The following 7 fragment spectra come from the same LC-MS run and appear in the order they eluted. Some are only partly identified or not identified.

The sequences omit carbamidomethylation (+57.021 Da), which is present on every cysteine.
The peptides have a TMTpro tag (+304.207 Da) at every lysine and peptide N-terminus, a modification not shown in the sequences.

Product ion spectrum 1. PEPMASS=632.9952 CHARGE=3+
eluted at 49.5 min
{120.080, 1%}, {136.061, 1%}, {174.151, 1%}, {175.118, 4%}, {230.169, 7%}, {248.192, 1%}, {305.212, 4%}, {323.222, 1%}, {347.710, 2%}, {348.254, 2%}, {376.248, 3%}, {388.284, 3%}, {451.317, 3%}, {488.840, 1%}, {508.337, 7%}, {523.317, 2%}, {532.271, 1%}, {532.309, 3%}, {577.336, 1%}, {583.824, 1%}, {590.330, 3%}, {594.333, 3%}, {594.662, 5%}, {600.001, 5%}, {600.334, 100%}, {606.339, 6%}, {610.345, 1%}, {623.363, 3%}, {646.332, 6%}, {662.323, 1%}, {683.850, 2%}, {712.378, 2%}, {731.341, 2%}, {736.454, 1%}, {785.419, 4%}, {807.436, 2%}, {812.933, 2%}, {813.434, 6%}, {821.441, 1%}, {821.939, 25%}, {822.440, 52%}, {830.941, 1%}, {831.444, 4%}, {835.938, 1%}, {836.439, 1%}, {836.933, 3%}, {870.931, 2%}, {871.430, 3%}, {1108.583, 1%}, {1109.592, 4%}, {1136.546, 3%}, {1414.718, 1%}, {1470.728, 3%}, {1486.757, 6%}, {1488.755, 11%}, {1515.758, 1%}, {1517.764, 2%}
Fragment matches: {"Imm-F": 120.080, "whole tag": 305.212, "a1": 348.254, "b1": 376.248, "y1": 451.317, "y2": 508.337, "b2": 523.317, "y7^2": 532.309, "parent-H3PO4^3": 600.334, "y3-NH3": 606.339, "b3": 610.345, "y3": 623.363, "b10-H3PO4^2": 646.332, "y11-H3PO4^2": 712.378}
ID: AFSGS(+79.97)GNRLDGK
Confidence: 90%
Also possible: AFS(+79.97)GSGNRLDGK (prob. 5%)
Positional isomers that this scan does not fully resolve.
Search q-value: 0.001

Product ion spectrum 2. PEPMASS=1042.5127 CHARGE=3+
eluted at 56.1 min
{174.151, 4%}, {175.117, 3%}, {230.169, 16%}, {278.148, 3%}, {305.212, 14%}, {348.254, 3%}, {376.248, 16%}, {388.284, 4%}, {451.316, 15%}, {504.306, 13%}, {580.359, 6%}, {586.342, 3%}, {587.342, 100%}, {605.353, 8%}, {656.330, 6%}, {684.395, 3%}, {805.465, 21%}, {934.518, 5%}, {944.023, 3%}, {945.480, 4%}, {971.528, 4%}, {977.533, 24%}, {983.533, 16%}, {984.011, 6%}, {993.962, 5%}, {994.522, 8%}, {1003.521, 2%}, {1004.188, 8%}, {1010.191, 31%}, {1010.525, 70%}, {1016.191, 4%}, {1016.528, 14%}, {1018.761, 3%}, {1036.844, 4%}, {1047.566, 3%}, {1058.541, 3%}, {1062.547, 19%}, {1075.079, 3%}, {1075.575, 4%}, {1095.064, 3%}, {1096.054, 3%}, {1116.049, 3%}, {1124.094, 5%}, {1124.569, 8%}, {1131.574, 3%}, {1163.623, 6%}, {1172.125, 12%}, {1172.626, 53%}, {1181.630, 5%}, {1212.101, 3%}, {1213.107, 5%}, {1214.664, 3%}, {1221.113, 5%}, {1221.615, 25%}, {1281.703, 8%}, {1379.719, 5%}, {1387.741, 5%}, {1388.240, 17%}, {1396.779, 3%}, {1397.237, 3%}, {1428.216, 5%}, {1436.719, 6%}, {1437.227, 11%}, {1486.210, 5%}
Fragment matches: {"whole tag": 305.212, "a1": 348.254, "b1": 376.248, "y1": 451.316, "b2": 504.306, "y2": 580.359, "b3-H3PO4": 587.342, "b4-H3PO4": 684.395, "y4": 805.465, "parent-NH3^3": 1036.844, "y6": 1062.547, "y15-H3PO4^2": 1075.079, "y15-H3PO4^2 M+1": 1075.575, "y7-H3PO4": 1131.574, "y17-H3PO4^2": 1172.125, "y17-H2O^2": 1212.101, "y17^2": 1221.113}
ID: AQT(+79.97)PPGPSLSGSKS(+79.97)PCPQEK
Confidence: 65%
Also possible: AQTPPGPS(+79.97)LSGSKS(+79.97)PCPQEK (prob. 10%); AQT(+79.97)PPGPSLSGS(+79.97)KSPCPQEK (prob. 5%); AQT(+79.97)PPGPSLS(+79.97)GSKSPCPQEK (prob. 5%)
Positional isomers that this scan does not fully resolve.

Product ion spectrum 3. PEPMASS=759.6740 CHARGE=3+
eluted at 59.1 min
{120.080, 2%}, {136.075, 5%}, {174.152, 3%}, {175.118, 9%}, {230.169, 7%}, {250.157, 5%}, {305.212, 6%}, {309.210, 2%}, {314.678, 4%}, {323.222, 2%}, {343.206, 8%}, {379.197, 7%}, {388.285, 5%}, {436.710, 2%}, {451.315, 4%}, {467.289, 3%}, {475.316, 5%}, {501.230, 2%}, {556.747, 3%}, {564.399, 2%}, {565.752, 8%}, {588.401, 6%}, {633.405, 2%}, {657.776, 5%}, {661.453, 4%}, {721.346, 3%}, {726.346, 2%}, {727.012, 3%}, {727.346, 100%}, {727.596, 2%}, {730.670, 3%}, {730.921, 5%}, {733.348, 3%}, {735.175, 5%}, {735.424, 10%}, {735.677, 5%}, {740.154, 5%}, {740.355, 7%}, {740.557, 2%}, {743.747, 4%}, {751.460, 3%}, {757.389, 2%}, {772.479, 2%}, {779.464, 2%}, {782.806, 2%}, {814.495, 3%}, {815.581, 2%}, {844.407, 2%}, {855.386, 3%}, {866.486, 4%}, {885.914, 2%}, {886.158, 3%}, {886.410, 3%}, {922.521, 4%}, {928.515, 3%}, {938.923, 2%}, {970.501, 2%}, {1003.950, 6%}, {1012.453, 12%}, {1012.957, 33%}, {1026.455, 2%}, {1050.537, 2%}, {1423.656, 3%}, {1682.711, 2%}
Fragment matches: {"y1": 175.118, "y4^2": 250.157, "whole tag": 305.212, "y5^2": 314.678, "y3": 343.206, "y6^2": 379.197, "y6": 757.389}
ID: SSCEDPGCPPEEERAPR
Confidence: 90%
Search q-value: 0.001

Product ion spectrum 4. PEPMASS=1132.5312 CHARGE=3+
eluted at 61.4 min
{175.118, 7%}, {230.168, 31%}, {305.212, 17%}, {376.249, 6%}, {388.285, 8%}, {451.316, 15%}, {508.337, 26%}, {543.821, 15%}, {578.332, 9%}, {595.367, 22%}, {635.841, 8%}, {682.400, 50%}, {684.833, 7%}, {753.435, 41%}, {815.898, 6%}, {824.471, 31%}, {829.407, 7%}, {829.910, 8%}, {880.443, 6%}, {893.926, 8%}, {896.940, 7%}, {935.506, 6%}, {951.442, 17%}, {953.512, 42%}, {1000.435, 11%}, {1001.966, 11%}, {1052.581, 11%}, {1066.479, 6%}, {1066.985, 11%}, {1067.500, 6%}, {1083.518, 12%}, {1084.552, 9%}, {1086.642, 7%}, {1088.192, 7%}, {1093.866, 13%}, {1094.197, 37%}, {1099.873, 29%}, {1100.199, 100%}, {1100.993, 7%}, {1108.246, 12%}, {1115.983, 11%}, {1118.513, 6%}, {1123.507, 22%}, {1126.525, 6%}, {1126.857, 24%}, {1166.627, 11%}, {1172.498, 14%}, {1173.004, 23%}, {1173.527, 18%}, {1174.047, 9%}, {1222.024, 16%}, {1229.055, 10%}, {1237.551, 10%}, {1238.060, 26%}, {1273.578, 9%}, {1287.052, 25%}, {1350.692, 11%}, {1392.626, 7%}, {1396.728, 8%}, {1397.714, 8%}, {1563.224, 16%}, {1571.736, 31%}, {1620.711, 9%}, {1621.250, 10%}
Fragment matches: {"whole tag": 305.212, "y1": 451.316, "y2": 508.337, "b4^2": 543.821, "b5-H3PO4^2": 578.332, "y3": 595.367, "b6-H3PO4^2": 635.841, "y4": 682.400, "b6^2": 684.833, "y5": 753.435, "y6": 824.471, "b9-H3PO4^2": 829.407, "b9-H3PO4^2 M+1": 829.910, "b10-H3PO4^2": 893.926, "y7-H2O": 935.506, "b11-H3PO4^2": 951.442, "y7": 953.512, "b11^2": 1000.435, "b12-H3PO4^2": 1001.966, "y8": 1052.581, "b13-H3PO4^2": 1066.479, "b13-H3PO4^2 M+1": 1066.985, "b4": 1086.642, "parent-H3PO4^3": 1099.873, "parent-H3PO4^3 M+1": 1100.199, "b14-H3PO4^2": 1123.507, "parent-H2O^3": 1126.525, "parent-NH3^3": 1126.857, "y9": 1166.627, "b14^2": 1172.498, "b14^2 M+1": 1173.004, "b15^2": 1222.024, "b16-H3PO4^2": 1237.551, "b16-H3PO4^2 M+1": 1238.060, "y11": 1396.728}
ID: SKFDS(+79.97)DEEEEDTENVEAASSGK
Confidence: 98%
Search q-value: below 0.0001

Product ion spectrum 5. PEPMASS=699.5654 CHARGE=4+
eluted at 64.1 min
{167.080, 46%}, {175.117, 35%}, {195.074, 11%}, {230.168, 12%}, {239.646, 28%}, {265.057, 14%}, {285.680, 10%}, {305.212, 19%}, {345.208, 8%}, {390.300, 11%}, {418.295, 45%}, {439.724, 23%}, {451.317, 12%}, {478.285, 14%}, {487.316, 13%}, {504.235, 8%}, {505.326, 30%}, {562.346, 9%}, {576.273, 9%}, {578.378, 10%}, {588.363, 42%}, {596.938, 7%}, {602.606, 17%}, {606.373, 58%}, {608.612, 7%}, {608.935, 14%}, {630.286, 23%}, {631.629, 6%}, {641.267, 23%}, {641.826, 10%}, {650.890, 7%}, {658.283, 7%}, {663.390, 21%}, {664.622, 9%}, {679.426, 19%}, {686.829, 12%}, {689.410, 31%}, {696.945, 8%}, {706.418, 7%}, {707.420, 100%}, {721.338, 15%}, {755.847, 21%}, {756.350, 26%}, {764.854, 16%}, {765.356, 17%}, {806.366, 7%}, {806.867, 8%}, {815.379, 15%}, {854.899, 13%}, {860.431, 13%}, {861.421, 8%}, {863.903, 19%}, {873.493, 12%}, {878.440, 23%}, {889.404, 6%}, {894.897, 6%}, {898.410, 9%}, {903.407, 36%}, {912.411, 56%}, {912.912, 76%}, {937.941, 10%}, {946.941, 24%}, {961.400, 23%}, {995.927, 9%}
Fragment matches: {"y1": 175.117, "y3^2": 239.646, "internal PS(+79.97)": 265.057, "whole tag": 305.212, "a1": 390.300, "b1": 418.295, "y7^2": 439.724, "y3": 478.285, "b2-H2O": 487.316, "b2": 505.326, "a3": 578.378, "b3-H2O": 588.363, "b3": 606.373, "y15^3": 608.935, "y10^2": 630.286, "a4": 679.426, "y11^2": 686.829, "b4-H2O": 689.410, "y17^3": 696.945, "b4": 707.420, "y12-H3PO4^2": 721.338, "y13-H3PO4^2": 764.854, "y13-H3PO4^2 M+1": 765.356, "y14-H3PO4^2": 815.379, "y7-H2O": 860.431, "y7-NH3": 861.421, "y15-H3PO4^2": 863.903, "b6-H3PO4": 873.493, "y7": 878.440, "y17-H3PO4^2": 995.927}
ID: LSTTPS(+79.97)PTSS(+79.97)LHEDGVEDFRR
Confidence: 90%
Also possible: LSTTPS(+79.97)PTS(+79.97)SLHEDGVEDFRR (prob. 10%)
Positional isomers that this scan does not fully resolve.
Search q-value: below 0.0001

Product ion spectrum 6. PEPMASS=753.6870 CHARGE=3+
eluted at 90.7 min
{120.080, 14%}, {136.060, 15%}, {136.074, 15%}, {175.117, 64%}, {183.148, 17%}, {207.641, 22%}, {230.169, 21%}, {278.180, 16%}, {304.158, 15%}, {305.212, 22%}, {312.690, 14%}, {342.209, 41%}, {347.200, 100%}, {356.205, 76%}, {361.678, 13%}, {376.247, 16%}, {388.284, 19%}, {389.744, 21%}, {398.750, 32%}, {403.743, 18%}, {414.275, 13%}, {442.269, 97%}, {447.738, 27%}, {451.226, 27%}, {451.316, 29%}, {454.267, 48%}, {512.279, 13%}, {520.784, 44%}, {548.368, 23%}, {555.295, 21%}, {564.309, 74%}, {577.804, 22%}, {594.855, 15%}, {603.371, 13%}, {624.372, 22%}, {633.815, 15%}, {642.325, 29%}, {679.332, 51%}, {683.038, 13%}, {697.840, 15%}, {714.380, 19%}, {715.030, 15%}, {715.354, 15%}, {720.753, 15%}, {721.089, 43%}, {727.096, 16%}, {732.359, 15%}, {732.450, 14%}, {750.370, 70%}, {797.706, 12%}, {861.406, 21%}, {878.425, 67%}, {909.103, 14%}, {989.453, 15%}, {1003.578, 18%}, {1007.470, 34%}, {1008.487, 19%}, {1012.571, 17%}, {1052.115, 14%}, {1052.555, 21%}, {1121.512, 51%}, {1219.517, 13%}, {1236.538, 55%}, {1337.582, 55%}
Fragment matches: {"Imm-F": 120.080, "y1": 175.117, "b2^2": 278.180, "y2": 304.158, "whole tag": 305.212, "b3-H3PO4^2": 312.690, "b4-H3PO4^2": 356.205, "b3^2": 361.678, "a1": 414.275, "b1": 442.269, "y3": 451.226, "b7-H3PO4^2": 520.784, "y4": 564.309, "b8-H3PO4^2": 577.804, "b3-H3PO4": 624.372, "b9-H3PO4^2": 642.325, "y5": 679.332, "y6-H2O": 732.359, "y6": 750.370, "y7-NH3": 861.406, "y7": 878.425, "y8-H2O": 989.453, "y8": 1007.470, "y9": 1121.512, "y10-NH3": 1219.517, "y10": 1236.538, "y11": 1337.582}
ID: HLS(+79.97)SLTDNEQADIFER
Confidence: 98%
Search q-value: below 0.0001

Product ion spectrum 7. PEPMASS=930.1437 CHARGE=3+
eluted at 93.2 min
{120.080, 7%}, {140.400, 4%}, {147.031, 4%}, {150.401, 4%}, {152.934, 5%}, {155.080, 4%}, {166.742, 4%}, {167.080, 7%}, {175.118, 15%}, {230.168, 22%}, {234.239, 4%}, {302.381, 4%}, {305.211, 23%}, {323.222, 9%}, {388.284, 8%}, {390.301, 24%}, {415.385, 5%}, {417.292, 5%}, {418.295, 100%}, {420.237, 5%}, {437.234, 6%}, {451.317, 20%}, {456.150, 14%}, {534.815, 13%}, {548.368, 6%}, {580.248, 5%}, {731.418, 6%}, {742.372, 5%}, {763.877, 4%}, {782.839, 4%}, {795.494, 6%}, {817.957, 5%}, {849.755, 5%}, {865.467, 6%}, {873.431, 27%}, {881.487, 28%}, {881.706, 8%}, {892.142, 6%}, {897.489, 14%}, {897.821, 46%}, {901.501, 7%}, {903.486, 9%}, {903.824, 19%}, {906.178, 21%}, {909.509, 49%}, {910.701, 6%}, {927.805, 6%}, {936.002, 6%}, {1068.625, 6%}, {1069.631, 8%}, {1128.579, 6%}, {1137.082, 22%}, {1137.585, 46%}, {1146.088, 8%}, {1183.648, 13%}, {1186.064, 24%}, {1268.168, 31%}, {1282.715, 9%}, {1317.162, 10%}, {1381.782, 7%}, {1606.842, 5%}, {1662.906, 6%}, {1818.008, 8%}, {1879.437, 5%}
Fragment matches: {"y1": 175.118, "whole tag": 305.211, "a1": 390.301, "b1": 418.295, "internal PPLE": 437.234, "y7^2": 534.815, "y4": 795.494, "b5-H3PO4": 873.431, "parent-H3PO4^3": 897.489, "y14^2": 909.509, "y7": 1068.625, "y7 M+1": 1069.631, "y18-H3PO4^2": 1137.082, "y18-H3PO4^2 M+1": 1137.585, "y8": 1183.648, "y18^2": 1186.064, "y9": 1282.715, "y10": 1381.782, "y14": 1818.008}
ID: IPCES(+79.97)PPLEVVDTTASTKR
Confidence: 90%
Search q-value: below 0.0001

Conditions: Species listed for the study: Homo sapiens and Bos taurus. The sample: strain: Expi293; material: cell line tryptic peptides; treatment: pooled quench conditions; extract: phosphopeptide enriched (Zr IMAC); pooled channels: Tris, hydroxylamine, methylamine quench. Digestion: trypsin. Instrument and fragmentation method: Orbitrap Ascend, HCD.